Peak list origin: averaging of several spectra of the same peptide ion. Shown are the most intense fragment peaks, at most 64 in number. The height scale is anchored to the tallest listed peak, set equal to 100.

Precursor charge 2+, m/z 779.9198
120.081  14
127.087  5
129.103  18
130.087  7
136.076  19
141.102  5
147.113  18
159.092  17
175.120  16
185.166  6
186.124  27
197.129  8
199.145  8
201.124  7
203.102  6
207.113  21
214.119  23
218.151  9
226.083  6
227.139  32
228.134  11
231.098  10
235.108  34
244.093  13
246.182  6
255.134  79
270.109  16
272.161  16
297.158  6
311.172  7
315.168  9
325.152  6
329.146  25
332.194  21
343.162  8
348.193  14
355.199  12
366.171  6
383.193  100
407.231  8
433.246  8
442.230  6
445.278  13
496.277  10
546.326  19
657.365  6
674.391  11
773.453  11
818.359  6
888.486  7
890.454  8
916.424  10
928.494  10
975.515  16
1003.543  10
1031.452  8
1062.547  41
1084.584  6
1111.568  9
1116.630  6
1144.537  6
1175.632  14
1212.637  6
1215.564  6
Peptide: NVDIILN(+0.98)AQTTEVK (prob. 0.70); or N(+0.98)VDIILNAQTTEVK (prob. 0.20)
Protein: Alkyl hydroperoxide reductase subunit F (ahpF, P35340)
Protein's organism: Escherichia coli
Peaks accounted for (best match): 147.113: y1 | 246.182: y2 | 214.119: b2 | 329.146: b3 | 442.230: b4 | 129.103: y1-18 | 130.087: y1-17 | 186.124: a2

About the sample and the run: Sample organism: Escherichia coli. These are HCD spectra.